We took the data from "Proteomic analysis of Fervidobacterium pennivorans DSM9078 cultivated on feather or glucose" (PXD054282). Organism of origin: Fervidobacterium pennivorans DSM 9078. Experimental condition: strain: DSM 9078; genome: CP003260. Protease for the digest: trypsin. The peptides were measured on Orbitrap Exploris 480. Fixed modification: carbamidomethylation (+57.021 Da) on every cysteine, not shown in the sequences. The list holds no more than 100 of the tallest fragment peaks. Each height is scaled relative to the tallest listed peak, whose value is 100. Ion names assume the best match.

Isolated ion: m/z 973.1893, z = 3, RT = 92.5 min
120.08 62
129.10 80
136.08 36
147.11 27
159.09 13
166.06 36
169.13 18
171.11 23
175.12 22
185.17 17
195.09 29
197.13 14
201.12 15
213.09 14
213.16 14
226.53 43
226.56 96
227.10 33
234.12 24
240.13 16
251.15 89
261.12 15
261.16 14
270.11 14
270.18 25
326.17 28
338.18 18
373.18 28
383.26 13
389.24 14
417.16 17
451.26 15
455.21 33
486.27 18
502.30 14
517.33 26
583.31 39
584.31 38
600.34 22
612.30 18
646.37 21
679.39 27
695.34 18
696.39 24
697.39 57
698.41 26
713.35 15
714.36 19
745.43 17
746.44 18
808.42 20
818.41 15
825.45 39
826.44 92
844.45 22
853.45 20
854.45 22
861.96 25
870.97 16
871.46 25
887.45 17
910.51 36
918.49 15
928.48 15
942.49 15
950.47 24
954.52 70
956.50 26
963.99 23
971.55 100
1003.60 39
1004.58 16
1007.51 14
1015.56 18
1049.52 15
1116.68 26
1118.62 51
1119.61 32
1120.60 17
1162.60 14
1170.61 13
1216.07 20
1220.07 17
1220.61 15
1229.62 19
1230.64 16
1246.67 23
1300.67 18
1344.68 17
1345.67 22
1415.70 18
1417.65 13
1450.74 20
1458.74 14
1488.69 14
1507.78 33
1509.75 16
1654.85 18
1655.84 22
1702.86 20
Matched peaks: 120.08 (imm F); 129.10 (y1-H2O); 147.11 (y1); 251.15 (b2); 326.17 (int PDL); 338.18 (b3); 389.24 (y3); 451.26 (b4); 455.21 (int PEVE); 486.27 (y8 2+); 502.30 (b9 2+); 517.33 (y4); 583.31 (int PEVEK); 646.37 (y5); 697.39 (b12-NH3 2+); 954.52 (y8-NH3); 971.55 (y8); 1003.60 (b9); 1007.51 (y17 2+); 1116.68 (b10); 1118.62 (y9); 1229.62 (y10-NH3); 1246.67 (y10); 1450.74 (y12); 1507.78 (y13); 1654.85 (y14)
Match: IHSLKPDLVIM(+15.99)FGGFQFPEVEKLEK
Certainty: 99%
Formula: C137H213N31O37S
Theoretical neutral mass: 2916.5459 Da
Mass error: +0.0 ppm
Source protein: ABC-type Fe3+-hydroxamate transport system, periplasmic component (Ferpe_0795, H9UBL8)
Observed mass: 2916.546 Da
Order not fixed by the main ion series: I1-H2, K5-L8, G14-F15, P18-V20, L23-E24